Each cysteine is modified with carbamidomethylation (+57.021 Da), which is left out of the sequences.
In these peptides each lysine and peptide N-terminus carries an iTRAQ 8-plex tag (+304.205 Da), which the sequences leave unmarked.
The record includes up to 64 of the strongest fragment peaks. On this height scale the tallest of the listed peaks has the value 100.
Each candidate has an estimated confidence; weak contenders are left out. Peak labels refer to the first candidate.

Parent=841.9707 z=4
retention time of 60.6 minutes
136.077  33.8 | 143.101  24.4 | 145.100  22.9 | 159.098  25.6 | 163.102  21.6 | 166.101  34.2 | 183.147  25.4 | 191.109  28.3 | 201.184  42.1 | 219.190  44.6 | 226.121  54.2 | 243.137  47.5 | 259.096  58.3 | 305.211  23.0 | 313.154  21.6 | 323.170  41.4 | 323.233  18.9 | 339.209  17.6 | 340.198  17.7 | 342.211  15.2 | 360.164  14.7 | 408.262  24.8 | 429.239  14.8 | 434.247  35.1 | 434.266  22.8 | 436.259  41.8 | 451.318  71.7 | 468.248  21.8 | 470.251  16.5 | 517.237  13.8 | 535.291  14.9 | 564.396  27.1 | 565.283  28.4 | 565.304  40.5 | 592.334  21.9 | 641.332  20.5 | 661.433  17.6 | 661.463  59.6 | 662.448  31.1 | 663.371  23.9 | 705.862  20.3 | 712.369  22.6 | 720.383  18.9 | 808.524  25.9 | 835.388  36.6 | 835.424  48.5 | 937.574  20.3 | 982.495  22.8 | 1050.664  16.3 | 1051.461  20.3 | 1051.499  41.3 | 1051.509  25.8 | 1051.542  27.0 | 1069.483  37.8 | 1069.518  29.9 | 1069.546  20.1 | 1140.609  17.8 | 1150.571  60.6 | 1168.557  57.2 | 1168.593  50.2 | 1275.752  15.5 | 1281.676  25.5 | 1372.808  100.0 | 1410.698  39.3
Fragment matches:
m/z 451.318: y1+
m/z 564.396: y2+
m/z 661.463: y3+
m/z 808.524: y4+
m/z 937.574: y5+
m/z 1050.664: y6+
m/z 1275.752: y8+
m/z 1372.808: y9+
m/z 434.247: b1+
m/z 592.334: b3+
m/z 663.371: b4+
m/z 720.383: b5+
m/z 835.424: b6+
m/z 982.495: b7+
m/z 1069.518: b8+
m/z 1168.593: b9+
m/z 1281.676: b10+
m/z 1410.698: b11+
m/z 1051.499: b8-H2O+
m/z 1150.571: b9-H2O+
m/z 429.239: SVLE internal
m/z 436.259: LPPQ internal
m/z 468.248: PQIE internal
m/z 565.304: PPQIE internal
m/z 712.369: PPQIEF internal
First choice: ETGAGDFSVLEVLEAGLPPQIEFPLK
Chance of being right: 99%
Mods: only the fixed ones | Elemental formula: C141[13C]14H246N34[15N]2O46 | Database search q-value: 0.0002

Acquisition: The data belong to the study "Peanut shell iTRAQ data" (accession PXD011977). Organism of origin: Arachis hypogaea. Sample conditions: run type: fraction series; material: shell; extract: high-pH reversed-phase peptide fraction; itraq channels: mixed treatment conditions. The proteins underwent trypsin digestion. Instrument: TripleTOF 5600.